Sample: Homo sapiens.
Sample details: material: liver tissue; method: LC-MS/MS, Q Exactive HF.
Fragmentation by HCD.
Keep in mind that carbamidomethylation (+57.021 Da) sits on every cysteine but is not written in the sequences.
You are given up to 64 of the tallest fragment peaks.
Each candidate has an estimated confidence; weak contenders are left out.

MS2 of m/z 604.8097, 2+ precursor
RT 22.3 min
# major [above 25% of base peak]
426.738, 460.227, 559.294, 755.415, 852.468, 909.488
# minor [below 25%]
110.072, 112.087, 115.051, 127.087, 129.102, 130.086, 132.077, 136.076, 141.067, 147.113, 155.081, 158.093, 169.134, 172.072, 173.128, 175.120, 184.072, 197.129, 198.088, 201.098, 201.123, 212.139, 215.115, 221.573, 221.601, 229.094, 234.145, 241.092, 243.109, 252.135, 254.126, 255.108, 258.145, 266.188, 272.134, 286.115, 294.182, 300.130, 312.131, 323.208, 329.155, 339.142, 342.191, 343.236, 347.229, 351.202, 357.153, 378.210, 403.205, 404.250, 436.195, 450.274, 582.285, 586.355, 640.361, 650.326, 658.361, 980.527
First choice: GGGGAGPPVVGGGGGR
Conf.: almost certain, 99%
Modified residues: none
Chemical formula: C49H81N19O17
Precursor mass error: -0.8 ppm
Taxon: Homo sapiens
Order taken from the database: none
What each peak is: 112.09 is immonium R-NH3, 115.05 is b2+, 127.09 is int(GP-CO), 155.08 is int(GP), 158.09 is y1-NH3+, 169.13 is int(PV-CO), 172.07 is b3+, 175.12 is y1+, 197.13 is int(PV), 201.10 is a4+, 215.12 is y2-NH3+, 229.09 is b4+, 243.11 is int(GGGA), 252.14 is int(GPP), 272.13 is y3-NH3+, 294.18 is int(PPV), 300.13 is b5+, 329.16 is y4-NH3+, 339.14 is b6-H2O+, 351.20 is int(GPPV), 357.15 is b6+, 378.21 is y9++, 403.21 is y5+, 426.74 is y10++, 436.20 is b7-H2O+, 450.27 is int(PPVVG), 460.23 is y6+, 559.29 is y7+, 650.33 is b9+, 658.36 is y8+, 755.42 is y9+, 852.47 is y10+, 909.49 is y11+, 980.53 is y12+